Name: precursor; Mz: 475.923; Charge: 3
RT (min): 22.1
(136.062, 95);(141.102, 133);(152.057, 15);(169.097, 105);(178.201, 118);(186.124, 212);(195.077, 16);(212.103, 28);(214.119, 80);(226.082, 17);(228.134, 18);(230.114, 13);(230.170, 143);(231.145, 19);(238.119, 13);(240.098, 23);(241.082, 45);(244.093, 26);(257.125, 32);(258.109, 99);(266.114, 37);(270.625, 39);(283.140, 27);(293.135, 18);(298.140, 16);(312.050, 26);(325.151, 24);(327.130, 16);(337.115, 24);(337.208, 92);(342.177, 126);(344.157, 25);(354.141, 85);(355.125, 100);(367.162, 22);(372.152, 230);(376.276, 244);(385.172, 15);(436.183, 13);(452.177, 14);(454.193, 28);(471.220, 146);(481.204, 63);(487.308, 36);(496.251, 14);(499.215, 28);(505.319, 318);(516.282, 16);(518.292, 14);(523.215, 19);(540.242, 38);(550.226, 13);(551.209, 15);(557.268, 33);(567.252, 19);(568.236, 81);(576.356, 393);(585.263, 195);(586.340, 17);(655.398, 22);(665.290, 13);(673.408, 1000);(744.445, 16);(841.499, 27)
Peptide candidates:
1. NVQENPAPAEK(+229.16) | 99%
Species: Mus musculus
Measured neutral mass: 1424.747 Da
Order not shown by the fragments: N1-V2
Explained peaks: y4 = 673.408; y3 = 576.356; y2 = 505.319; y1 = 376.276; internal QEN = 372.152; a2 = 186.124; b5 = 585.263; b4 = 471.220; intact tag = 230.170; internal PA-CO = 141.102; b3 = 342.177; internal PA = 169.097; internal QE = 258.109; y4++ = 337.208; internal QEN-H2O = 354.141; b5-NH3 = 568.236; b2 = 214.119; y2-H2O = 487.308; a5 = 557.268; b4-NH3 = 454.193; internal NP = 212.103; internal NPA = 283.140; y6 = 841.499; internal EN = 244.093; b3-NH3 = 325.151; internal QE-H2O = 240.098; y4-H2O = 655.398; b5-H2O = 567.252; internal VQ = 228.134; internal EN-H2O = 226.082; y5 = 744.445; internal PAE = 298.140; internal QE-CO = 230.114; b6-NH3 = 665.290

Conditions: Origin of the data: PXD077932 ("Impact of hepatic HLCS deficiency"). Taxonomy: Mus musculus. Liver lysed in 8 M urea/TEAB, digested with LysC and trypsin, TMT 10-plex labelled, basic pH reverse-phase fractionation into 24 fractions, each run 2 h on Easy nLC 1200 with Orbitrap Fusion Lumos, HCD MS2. Experimental condition: run type: fraction series; material: liver; genotype: Hlcs floxed; time: 24 h fasted; tmt mix: eGFP-injected control and iCre-injected Hlcs liver knockout; fraction: 19. Protein digestion was performed with trypsin. The instrument in this experiment was Orbitrap Fusion Lumos; ions were fragmented by HCD.